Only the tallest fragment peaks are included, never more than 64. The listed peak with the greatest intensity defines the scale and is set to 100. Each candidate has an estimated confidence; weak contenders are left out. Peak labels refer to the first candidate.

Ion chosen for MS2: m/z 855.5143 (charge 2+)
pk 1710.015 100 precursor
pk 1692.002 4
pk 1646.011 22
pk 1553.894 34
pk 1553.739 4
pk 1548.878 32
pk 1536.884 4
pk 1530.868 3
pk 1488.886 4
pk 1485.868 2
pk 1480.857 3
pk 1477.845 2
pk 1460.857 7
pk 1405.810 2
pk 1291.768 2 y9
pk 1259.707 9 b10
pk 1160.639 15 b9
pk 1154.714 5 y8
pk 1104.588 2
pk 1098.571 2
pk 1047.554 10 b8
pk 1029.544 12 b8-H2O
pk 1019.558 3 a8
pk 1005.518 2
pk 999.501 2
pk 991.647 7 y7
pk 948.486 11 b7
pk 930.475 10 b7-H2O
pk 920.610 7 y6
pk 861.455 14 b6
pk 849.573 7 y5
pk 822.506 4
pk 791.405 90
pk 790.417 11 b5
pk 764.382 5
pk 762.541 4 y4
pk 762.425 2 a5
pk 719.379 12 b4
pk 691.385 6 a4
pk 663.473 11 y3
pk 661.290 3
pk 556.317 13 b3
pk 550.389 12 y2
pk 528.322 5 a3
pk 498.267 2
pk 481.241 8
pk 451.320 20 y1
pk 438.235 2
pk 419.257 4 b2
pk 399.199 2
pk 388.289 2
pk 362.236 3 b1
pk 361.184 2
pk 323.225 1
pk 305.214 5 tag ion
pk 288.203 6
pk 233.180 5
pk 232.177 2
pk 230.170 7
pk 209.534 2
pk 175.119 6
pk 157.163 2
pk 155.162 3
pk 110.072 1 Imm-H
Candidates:
1. (tmtpro)-GGHYAASVIVK(tmtpro), 99%
Molecular formula: C66[13C]14H130N16[15N]4O20
Monoisotopic mass: 1709.0121 Da
Precursor error: +1.1 ppm
Intensity explained: 53%
Protein: Adenosine kinase (ADK, A0A9F5IHS7)
Organism: Python bivittatus

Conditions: The sample was sourced from Python bivittatus. Sample details: material: heart ventricle tissue; mixed: pooled feeding timepoints (TMT multiplex). The peptides result from digestion with trypsin. The peptides were measured on Q Exactive HF-X. Fragments with a clear isotope pattern were recalculated as singly charged ions.